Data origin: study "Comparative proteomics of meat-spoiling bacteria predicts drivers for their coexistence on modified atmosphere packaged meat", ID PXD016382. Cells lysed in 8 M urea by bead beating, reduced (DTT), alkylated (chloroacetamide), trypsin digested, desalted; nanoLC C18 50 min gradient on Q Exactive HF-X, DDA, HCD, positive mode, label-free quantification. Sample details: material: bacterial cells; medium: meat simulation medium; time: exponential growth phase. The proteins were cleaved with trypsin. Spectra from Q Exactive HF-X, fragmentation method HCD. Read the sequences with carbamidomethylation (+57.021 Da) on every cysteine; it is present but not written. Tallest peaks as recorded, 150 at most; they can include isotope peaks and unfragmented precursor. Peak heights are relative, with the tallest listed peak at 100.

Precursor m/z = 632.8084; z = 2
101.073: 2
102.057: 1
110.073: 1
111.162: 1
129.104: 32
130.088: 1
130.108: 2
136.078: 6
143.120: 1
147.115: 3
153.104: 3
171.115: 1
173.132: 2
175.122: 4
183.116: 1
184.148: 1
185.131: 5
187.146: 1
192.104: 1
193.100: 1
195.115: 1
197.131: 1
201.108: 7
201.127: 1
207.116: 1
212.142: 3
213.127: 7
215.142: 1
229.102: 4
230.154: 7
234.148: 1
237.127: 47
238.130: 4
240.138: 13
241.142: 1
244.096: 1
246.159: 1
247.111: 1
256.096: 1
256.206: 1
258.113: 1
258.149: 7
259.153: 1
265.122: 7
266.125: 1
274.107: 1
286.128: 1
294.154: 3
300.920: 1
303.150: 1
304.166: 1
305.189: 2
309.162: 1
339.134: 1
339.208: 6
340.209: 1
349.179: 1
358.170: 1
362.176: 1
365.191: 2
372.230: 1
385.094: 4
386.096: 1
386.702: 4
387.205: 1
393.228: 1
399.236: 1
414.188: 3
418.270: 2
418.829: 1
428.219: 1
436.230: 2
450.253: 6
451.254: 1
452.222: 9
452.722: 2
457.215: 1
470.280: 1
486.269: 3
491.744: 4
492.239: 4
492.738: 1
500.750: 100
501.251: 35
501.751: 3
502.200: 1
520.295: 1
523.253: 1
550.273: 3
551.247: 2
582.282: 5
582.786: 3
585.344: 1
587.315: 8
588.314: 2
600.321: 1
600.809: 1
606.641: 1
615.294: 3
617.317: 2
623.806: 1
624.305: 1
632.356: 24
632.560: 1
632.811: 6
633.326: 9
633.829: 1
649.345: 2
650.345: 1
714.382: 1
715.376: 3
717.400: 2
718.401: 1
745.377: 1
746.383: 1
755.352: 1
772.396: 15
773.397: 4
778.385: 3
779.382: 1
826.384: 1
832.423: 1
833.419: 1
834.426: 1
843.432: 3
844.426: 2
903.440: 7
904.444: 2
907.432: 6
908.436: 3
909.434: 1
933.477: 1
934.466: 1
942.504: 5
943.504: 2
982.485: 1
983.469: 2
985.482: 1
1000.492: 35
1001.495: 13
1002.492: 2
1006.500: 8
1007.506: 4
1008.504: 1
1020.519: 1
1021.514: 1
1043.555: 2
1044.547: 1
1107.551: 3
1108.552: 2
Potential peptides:
1. TYPMGQHGFAR | 99%
Formula: C56H81N17O15S
Theoretical neutral mass: 1263.5819 Da
Cleavages seen: 10 of 10
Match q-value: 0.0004
Precursor neutral mass: 1263.602 Da
Residues whose order the peaks leave open: none
Ion assignments:
- 175.122: y1
- 246.159: y2
- 393.228: y3
- 450.253: y4
- 587.315: y5
- 715.376: y6
- 772.396: y7
- 386.702: y7++
- 903.440: y8
- 452.222: y8++
- 1000.492: y9
- 500.750: y9++
- 582.282: y10++
- 265.122: b2
- 362.176: b3
- 983.469: y9-NH3
- 492.239: y9-NH3++
- 247.111: b2-H2O
- 237.127: a2
- 623.806: precursor-H2O++
- 632.811: precursor++
- 201.108: int. PM-CO
- 229.102: int. PM
- 286.128: int. PMG
- 414.188: int. PMGQ
- 551.247: int. PMGQH
- 101.073: imm Q
- 110.073: imm H
- 136.078: imm Y
- 238.130: a2 isotope
- 266.125: b2 isotope
- 387.205: y7++ isotope
- 451.254: y4 isotope
- 452.722: y8++ isotope
- 492.738: y9-NH3++ isotope
- 501.251: y9++ isotope
- 501.751: y9++ 2nd isotope
- 582.786: y10++ isotope
- 588.314: y5 isotope
- 624.305: precursor-H2O++ isotope
- 773.397: y7 isotope
- 904.444: y8 isotope
- 1001.495: y9 isotope
- 1002.492: y9 2nd isotope